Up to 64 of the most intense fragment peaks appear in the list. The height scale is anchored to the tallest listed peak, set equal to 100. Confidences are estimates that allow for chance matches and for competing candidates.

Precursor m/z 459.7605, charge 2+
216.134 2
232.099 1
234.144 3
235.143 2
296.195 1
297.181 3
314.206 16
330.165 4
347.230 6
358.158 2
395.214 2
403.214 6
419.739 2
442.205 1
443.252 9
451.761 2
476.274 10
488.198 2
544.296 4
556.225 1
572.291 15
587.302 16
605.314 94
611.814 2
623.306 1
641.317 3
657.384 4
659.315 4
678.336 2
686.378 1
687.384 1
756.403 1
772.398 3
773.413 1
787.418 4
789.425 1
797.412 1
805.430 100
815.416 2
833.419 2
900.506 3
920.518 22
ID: LK(+72.02)EEISK (75%)
Observed mass: 917.506 Da
Fragment annotation: y2-H2O 216.134, y2 234.144, b2-H2O 296.195, b2-NH3 297.181, b2 314.206, internal K(+72.02)E 330.165, y3 347.230, y6 2+ 403.214, b3 443.252, y4 476.274, a4 544.296, b4 572.291, y5-H2O 587.302, y5 605.314, b6 772.398, y6-H2O 787.418, y6 805.430

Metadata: The origin of the sample is Mus musculus. Recorded for this sample: material: kidney. Digestion was done with trypsin. Run on timsTOF Pro. Fragments with a clear isotope pattern were recalculated as singly charged ions.